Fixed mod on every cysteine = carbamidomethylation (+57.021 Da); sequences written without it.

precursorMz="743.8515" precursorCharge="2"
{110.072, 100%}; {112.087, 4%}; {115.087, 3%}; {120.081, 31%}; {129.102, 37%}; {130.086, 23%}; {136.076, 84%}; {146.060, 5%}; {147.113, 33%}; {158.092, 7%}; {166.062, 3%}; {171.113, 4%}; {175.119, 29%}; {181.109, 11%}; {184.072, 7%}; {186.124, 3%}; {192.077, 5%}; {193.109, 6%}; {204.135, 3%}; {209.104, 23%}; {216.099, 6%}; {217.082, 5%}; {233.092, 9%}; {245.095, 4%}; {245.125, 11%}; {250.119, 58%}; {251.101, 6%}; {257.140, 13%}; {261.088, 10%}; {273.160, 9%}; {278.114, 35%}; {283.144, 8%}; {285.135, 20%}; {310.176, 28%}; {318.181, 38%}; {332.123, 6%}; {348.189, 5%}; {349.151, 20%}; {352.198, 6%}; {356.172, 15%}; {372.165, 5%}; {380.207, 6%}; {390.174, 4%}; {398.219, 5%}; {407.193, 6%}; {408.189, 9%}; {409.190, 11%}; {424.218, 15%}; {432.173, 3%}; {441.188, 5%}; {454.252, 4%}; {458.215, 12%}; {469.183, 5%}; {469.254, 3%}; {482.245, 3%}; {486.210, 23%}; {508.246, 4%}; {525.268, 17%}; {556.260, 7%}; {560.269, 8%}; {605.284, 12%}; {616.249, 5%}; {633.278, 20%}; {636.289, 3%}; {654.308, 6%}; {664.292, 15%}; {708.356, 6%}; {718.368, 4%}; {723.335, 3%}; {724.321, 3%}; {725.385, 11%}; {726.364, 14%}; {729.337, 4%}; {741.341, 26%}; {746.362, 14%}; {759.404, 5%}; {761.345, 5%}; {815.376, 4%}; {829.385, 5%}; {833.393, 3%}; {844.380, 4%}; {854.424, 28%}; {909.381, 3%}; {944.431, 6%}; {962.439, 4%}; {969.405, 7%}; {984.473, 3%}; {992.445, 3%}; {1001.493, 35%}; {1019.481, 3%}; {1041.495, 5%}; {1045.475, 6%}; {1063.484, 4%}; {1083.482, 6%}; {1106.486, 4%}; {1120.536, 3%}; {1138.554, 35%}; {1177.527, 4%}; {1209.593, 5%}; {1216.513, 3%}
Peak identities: 147.113 [y1 +K]; 310.176 [y2 +Y]; 424.218 [y3 +N]; 525.268 [y4 +T]; 654.308 [y5 +E]; 741.341 [y6 +S]; 854.424 [y7 +I]; 1001.493 [y8 +F]; 1138.554 [y9 +H]; 1209.593 [y10 +A]; 278.114 [b2 +NY]; 349.151 [b3 +A]; 486.210 [b4 +H]; 633.278 [b5 +F]; 746.362 [b6 +I]; 833.393 [b7 +S]; 962.439 [b8 +E]; 1063.484 [b9 +T]; 1177.527 [b10 +N]; 129.102 [y1-18]; 130.086 [y1-17]; 407.193 [y3-17]; 508.246 [y4-17]; 723.335 [y6-18]; 724.321 [y6-17]; 984.473 [y8-17]; 1120.536 [y9-18]; 261.088 [b2-17]; 332.123 [b3-17]; 469.183 [b4-17]; 616.249 [b5-17]; 729.337 [b6-17]; 815.376 [b7-18]; 944.431 [b8-18]; 1045.475 [b9-18]; 250.119 [a2]; 458.215 [a4]; 605.284 [a5]; 718.368 [a6]; 181.109 [AH-28 internal]; 209.104 [AH internal]; 216.099 [TN internal]; 217.082 [SE internal]; 257.140 [HF-28 internal]; 285.135 [HF internal]; 348.189 [FIS internal]; 356.172 [AHF internal]; 372.165 [YAH internal]; 398.219 [HFI internal]; 432.173 [SETN internal]; 469.254 [AHFI internal]; 110.072 [Imm-H]; 120.081 [Imm-F]; 136.076 [Imm-Y]
Interpretation: NYAHFISETNYK
Estimated probability: 0.99
Error: -0.3 ppm
Bonds covered: 10 of 11
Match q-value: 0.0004
Precursor neutral mass: 1485.688 Da
Order taken from the database: N1-Y2

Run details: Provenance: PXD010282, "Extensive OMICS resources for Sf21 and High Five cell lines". The study's record names Spodoptera frugiperda and Trichoplusia ni. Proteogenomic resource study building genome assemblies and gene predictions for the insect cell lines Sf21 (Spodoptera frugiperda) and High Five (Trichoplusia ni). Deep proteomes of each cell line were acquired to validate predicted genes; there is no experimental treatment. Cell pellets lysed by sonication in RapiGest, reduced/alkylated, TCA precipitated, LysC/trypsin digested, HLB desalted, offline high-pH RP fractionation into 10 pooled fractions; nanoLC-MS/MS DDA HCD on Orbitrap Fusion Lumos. Conditions of this sample: strain: Sf21; material: cells; extract: tryptic peptides, high pH reversed-phase prefractionated; method: MaxQuant Andromeda peak list, HCD FTMS. Protein cleavage by trypsin. Fragment m/z values are singly charged equivalents where a charge could be assigned, and as recorded otherwise.